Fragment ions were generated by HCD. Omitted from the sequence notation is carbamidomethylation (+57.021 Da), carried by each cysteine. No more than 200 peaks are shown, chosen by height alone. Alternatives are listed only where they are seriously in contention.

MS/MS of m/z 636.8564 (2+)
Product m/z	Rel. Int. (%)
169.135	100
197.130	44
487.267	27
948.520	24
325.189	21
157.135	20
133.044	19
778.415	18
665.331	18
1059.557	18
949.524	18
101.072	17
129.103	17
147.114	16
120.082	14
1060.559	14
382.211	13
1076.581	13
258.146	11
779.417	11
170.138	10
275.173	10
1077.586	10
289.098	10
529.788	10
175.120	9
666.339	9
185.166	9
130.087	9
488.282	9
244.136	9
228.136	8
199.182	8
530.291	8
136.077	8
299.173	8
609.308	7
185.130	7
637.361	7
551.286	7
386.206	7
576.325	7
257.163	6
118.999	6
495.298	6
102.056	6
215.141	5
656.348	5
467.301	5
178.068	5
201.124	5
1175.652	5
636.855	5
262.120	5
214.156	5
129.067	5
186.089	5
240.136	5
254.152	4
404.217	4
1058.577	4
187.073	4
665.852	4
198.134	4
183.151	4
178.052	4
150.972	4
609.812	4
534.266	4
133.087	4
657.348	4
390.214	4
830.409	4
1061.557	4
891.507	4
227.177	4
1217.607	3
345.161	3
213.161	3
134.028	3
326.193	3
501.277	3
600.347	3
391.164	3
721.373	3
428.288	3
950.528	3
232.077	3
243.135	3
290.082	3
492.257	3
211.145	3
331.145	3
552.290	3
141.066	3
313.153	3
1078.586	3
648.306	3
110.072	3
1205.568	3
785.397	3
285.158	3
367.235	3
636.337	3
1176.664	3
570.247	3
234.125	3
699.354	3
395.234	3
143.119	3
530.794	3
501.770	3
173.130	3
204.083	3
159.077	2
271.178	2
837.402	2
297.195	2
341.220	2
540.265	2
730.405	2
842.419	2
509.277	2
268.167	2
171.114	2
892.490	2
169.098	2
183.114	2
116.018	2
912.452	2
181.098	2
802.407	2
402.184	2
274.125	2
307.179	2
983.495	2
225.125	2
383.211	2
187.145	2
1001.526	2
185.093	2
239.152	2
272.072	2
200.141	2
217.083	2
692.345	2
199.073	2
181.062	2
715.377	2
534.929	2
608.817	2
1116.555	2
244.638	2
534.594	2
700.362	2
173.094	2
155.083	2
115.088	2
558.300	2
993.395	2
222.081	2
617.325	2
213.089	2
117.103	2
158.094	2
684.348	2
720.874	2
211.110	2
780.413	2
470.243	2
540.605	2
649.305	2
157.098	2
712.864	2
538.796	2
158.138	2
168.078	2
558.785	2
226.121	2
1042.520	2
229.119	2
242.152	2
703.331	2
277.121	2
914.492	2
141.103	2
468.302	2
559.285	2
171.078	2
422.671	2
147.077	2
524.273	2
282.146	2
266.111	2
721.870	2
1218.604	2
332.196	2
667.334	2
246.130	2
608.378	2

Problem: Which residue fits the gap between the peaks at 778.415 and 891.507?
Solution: The peaks are 113.092 apart, matching leucine or isoleucine (L/I) with residue mass 113.084.

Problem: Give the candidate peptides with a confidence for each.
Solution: PVQGIINFEQK (prob. 99%)

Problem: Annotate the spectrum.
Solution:
* 147.114 = y1+
* 275.173 = y2+
* 404.217 = y3+
* 551.286 = y4+
* 665.331 = y5+
* 778.415 = y6+
* 891.507 = y7+
* 948.520 = y8+
* 1076.581 = y9+
* 538.796 = y9++
* 1175.652 = y10+
* 197.130 = b2+
* 325.189 = b3+
* 382.211 = b4+
* 495.298 = b5+
* 608.378 = b6+
* 129.103 = y1-H2O+
* 130.087 = y1-NH3+
* 257.163 = y2-H2O+
* 258.146 = y2-NH3+
* 386.206 = y3-H2O+
* 648.306 = y5-NH3+
* 1058.577 = y9-H2O+
* 1059.557 = y9-NH3+
* 529.788 = y9-H2O++
* 307.179 = b3-H2O+
* 169.135 = a2+
* 297.195 = a3+
* 467.301 = a5+
* 636.855 = p++
* 143.119 = GI-CO internal
* 158.094 = QG-CO internal
* 171.114 = GI internal
* 186.089 = QG internal
* 199.182 = II-CO internal
* 200.141 = VQ-CO internal
* 227.177 = II internal
* 228.136 = VQ internal
* 234.125 = NF-CO internal
* 262.120 = NF internal
* 277.121 = FE internal
* 285.158 = VQG internal
* 299.173 = QGI internal
* 341.220 = IIN internal
* 391.164 = NFE internal
* 101.072 = imm(Q)
* 102.056 = imm(E)
* 120.082 = imm(F)
* 170.138 = a2+ iso1
* 198.134 = b2+ iso1
* 326.193 = b3+ iso1
* 383.211 = b4+ iso1
* 468.302 = a5+ iso1
* 530.291 = y9-H2O++ iso1
* 530.794 = y9-H2O++ iso2
* 552.290 = y4+ iso1
* 637.361 = p++ iso1
* 649.305 = y5-NH3+ iso1
* 666.339 = y5+ iso1
* 779.417 = y6+ iso1
* 949.524 = y8+ iso1
* 950.528 = y8+ iso2
* 1060.559 = y9-NH3+ iso1
* 1061.557 = y9-NH3+ iso2
* 1077.586 = y9+ iso1
* 1078.586 = y9+ iso2
* 1176.664 = y10+ iso1

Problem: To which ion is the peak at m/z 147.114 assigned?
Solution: Identity of m/z 147.114: y1+ - the last residue (K), charge 1+.

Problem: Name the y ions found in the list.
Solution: y1, y2, y3, y4, y5, y6, y7, y8, y9 and y10.

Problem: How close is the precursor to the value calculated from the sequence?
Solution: By calculation the m/z is 636.8510, which means an error of +8.5 ppm.